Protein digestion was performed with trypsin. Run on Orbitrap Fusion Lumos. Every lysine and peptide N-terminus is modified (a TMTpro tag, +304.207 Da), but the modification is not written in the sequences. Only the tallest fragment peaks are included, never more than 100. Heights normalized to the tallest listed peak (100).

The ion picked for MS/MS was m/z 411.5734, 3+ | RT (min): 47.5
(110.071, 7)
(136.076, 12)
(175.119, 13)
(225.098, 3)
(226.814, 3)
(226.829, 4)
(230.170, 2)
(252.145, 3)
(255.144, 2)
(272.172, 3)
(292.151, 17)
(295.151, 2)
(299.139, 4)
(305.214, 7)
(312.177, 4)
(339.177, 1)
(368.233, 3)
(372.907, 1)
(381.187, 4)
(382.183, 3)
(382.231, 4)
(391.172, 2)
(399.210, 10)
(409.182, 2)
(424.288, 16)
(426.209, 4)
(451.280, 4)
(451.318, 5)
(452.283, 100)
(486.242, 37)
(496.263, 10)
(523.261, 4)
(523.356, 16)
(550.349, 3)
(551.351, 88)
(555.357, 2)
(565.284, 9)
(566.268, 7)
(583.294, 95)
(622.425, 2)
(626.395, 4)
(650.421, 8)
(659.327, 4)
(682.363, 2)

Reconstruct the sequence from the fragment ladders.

Converting the precursor at m/z 411.5734 (3+) to neutral mass gives 1231.698 Da.

y series, read from the C-terminus, beginning at water plus a proton (19.018):
y1 175.119: +156.101 = R
y2 312.177: +137.058 = H
y3 399.210: +87.033 = S
y4 486.242: +87.032 = S
y5 583.294: +97.052 = P
y6 682.363: +99.069 = V
Between the last y ion and the whole peptide (MH+): 550.34 = a gap (could be F + V, after taking off the terminal +304.21, in either order)

Series: b; read from: N-terminus; start: a proton (1.007):
b1 452.283: +451.276 = F with the terminal +304.21
b2 551.351: +99.068 = V
b3 650.421: +99.070 = V

FVVPSSHR matches; calculated mass 1231.700 Da.

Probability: 99%
Fragment assignments: 175.119 -> y1 | 312.177 -> y2 | 399.210 -> y3 | 486.242 -> y4 | 583.294 -> y5 | 292.151 -> y5++ | 682.363 -> y6 | 452.283 -> b1 | 551.351 -> b2 | 650.421 -> b3 | 295.151 -> y2-NH3 | 382.183 -> y3-NH3 | 565.284 -> y5-H2O | 566.268 -> y5-NH3 | 424.288 -> a1 | 523.356 -> a2 | 622.425 -> a3 | 225.098 -> int(SH) | 409.182 -> int(PSSH) | 110.071 -> Imm-H | 305.214 -> tag ion